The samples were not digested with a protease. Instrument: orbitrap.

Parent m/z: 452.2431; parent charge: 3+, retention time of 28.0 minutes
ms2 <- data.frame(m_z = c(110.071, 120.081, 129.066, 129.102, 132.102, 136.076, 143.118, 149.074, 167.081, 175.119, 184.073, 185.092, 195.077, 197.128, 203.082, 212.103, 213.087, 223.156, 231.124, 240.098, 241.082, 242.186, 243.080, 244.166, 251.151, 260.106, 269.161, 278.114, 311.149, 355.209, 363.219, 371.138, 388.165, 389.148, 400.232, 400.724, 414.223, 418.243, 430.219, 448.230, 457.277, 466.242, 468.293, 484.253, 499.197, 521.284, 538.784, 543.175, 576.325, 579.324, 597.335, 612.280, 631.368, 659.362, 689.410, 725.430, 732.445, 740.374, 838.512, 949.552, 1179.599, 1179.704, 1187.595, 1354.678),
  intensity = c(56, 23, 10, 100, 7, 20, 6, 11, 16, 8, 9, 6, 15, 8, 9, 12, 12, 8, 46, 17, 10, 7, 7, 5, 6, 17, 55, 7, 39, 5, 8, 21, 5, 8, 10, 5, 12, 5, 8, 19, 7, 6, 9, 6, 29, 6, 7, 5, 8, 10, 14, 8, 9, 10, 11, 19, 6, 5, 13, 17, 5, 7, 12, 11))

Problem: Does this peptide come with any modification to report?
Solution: None.

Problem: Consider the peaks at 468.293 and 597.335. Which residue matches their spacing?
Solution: A residue mass of 129.043, that of glutamate (E), matches the observed gap of 129.042.

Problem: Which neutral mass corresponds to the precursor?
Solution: 1353.707 Da. Working: subtract the proton mass 1.00728 from the m/z, then multiply by 3.

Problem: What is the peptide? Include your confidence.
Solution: QEMQLKEAKHI (confident)

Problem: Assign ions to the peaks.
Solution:
immonium H	110.071
y2	269.161
b4-H2O	499.197
b3-H2O	371.138
y6	725.430
y8-NH3	949.552
b2-H2O	240.098
y5	597.335
y7	838.512
y5-H2O	579.324
b2-NH3	241.082
y4	468.293
y6 2+	363.219
b5-H2O	612.280
b3	389.148
int KEAK	457.277
y1	132.102
int EAKH	466.242
y2-H2O	251.151
b6-H2O	740.374

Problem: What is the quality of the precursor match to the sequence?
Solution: Using the theoretical m/z of 452.2431, one obtains an error of 0.0 ppm.